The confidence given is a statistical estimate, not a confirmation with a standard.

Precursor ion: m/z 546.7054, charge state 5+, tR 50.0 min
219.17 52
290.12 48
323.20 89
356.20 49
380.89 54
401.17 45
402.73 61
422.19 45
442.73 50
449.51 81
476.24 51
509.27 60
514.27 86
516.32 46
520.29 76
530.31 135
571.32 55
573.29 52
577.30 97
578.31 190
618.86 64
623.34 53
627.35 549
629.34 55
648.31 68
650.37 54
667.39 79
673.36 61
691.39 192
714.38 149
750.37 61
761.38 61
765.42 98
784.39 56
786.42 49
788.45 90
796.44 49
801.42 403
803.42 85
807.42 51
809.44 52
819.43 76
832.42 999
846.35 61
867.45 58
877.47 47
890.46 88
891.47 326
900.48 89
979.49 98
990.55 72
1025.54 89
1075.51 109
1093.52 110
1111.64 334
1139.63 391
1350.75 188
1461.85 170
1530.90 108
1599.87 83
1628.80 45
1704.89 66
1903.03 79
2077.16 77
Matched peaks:
mz,ion
530.31,y4
627.35,y5 +P
714.38,y6 +S
801.42,y7 +S
900.48,y8 +V
1139.63,b10
618.86,b11++ +P
667.39,b12++ +P
1461.85,b13 +K
784.39,y7-NH3
577.30,y11-H2O++
578.31,b5-H2O
1111.64,a10
Call: RREPGVHPPIPPKPSSPVSSPNQLR 0.90
Mods: none | Share of listed intensity explained: 36% | Bonds covered: 9 of 24 | Organism: Homo sapiens | Observed mass: 2728.491 Da | Residues the ladder does not order: R1-I10, P14-P17, N22-R25

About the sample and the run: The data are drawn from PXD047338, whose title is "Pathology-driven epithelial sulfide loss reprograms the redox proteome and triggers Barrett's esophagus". The sample derives from Homo sapiens. Recorded for this sample: material: esophageal biopsy. The protease used was trypsin. Note that the instrument was timsTOF Pro 2.